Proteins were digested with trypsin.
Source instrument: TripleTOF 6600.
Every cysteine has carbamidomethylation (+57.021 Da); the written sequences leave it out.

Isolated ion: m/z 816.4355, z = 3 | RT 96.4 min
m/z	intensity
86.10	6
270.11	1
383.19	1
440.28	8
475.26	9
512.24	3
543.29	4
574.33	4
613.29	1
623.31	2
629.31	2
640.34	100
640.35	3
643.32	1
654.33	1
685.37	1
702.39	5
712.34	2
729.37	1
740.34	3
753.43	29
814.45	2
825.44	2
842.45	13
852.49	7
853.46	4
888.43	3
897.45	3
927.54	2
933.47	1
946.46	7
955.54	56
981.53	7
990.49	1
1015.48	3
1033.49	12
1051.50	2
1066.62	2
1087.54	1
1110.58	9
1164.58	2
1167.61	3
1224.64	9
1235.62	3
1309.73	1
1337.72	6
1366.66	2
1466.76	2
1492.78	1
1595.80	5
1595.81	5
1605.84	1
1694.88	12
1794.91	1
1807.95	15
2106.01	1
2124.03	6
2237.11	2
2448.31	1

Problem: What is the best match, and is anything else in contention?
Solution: ATVDRWLLPDGIEEVLPPEAAR
How sure: confident, 99%

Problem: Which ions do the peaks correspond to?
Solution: 86.10 (L/I immonium) | 270.11 (PDG internal) | 383.19 (LPDG internal) | 512.24 (PDGIE internal) | 543.29 (b5+) | 623.31 (y6-NH3+) | 640.34 (y6+) | 712.34 (b6-NH3+) | 729.37 (b6+) | 753.43 (y7+) | 842.45 (b7+) | 852.49 (y8+) | 927.54 (a8+) | 955.54 (b8+) | 981.53 (y9+) | 1110.58 (y10+) | 1167.61 (b10+) | 1224.64 (b11+) | 1309.73 (a12+) | 1337.72 (b12+) | 1466.76 (b13+) | 1492.78 (y14+) | 1595.81 (b14+) | 1605.84 (y15+) | 1694.88 (b15+) | 1807.95 (b16+)

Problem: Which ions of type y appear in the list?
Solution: y6, y7, y8, y9, y10, y14 and y15.

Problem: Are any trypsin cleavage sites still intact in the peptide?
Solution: Count: 1. Location: after R5.